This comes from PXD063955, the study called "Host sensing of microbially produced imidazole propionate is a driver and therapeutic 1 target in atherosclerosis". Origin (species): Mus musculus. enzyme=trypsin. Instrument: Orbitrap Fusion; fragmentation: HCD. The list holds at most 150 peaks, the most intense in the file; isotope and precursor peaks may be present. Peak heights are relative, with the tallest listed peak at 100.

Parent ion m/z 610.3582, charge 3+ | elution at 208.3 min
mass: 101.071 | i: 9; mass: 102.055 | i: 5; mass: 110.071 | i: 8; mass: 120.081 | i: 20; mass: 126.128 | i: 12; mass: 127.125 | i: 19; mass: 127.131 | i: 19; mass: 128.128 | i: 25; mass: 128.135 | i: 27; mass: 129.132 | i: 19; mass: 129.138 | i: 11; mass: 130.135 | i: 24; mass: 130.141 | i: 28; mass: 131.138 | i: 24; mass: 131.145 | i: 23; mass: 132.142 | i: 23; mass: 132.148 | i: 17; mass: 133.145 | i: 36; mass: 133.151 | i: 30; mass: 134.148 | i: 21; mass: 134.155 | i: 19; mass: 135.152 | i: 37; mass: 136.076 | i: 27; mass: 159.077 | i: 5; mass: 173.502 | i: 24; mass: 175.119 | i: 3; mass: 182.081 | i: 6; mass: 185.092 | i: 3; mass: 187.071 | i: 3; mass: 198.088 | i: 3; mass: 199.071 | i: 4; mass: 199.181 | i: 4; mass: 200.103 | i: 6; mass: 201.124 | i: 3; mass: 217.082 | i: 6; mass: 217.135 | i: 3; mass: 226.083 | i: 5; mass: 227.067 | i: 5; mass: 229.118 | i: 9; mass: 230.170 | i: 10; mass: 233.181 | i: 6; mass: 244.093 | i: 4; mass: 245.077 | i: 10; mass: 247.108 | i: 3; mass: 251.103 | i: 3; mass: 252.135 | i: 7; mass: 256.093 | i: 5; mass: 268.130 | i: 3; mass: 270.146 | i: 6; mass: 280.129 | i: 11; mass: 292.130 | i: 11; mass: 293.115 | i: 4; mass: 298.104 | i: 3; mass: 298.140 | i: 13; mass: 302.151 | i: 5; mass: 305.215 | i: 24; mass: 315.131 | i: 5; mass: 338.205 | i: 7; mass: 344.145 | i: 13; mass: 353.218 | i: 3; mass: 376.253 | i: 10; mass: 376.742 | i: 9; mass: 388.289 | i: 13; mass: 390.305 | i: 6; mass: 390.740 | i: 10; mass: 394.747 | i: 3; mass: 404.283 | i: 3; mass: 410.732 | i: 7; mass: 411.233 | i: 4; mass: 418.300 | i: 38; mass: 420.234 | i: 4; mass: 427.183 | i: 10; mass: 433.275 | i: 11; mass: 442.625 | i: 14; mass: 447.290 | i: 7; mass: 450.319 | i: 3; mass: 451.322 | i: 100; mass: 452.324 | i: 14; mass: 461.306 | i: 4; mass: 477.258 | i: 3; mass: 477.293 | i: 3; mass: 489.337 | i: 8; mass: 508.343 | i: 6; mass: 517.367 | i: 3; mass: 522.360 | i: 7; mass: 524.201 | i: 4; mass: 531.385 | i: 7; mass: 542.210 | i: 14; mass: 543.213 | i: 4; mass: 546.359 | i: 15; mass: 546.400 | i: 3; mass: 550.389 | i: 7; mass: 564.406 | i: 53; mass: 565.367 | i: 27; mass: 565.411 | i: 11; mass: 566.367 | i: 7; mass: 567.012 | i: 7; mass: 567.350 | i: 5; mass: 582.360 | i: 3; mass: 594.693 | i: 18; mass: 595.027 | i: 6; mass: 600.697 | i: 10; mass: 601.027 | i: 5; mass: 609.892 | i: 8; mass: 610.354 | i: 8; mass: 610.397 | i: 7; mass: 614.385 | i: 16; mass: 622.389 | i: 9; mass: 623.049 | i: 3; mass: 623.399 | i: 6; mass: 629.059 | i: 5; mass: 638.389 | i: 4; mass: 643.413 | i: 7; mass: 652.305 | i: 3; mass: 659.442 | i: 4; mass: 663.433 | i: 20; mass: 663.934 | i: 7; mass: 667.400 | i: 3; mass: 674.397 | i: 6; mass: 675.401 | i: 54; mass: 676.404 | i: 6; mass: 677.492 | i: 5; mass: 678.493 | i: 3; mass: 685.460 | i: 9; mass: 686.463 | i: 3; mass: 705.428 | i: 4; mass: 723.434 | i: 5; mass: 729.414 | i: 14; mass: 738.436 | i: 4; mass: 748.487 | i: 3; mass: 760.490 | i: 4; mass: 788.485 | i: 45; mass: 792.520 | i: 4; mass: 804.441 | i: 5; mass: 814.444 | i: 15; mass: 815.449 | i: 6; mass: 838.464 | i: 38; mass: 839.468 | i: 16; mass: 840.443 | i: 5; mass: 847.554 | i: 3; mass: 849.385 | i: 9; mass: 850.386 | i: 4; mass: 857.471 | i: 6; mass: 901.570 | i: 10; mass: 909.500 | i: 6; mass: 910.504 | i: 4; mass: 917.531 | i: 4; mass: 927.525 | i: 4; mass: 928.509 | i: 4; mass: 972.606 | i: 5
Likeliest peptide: [TMTpro]-QLELLAQDYK[TMTpro]
Est. probability: 90%
PTMs: a TMTpro tag on the N-terminus and a TMTpro tag on K10
Monoisotopic mass: 1828.0591 Da
Matched intensity: 48%
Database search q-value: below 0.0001
From protein: Mitofusin-2 (Mfn2, Q80U63)
Protein's organism: Mus musculus
Matched peaks: 101.07 imm(Q), 102.06 imm(E), 126.13 reporter, 127.13 reporter, 127.13 reporter, 128.13 reporter, 128.14 reporter, 129.13 reporter, 129.14 reporter, 130.14 reporter, 130.14 reporter, 131.14 reporter, 131.15 reporter, 132.14 reporter, 132.15 reporter, 133.15 reporter, 133.15 reporter, 134.15 reporter, 134.16 reporter, 135.15 reporter, 136.08 imm(Y), 305.22 whole tag, 315.13 AQD internal, 420.23 y4-H2O^2, 433.28 b1, 451.32 y1, 452.32 y1 M+1, 546.36 b2, 614.39 y2, 675.40 b3, 676.40 b3 M+1, 729.41 y3, 760.49 a4, 788.49 b4, 840.44 y4-NH3, 857.47 y4, 901.57 b5, 928.51 y5, 972.61 b6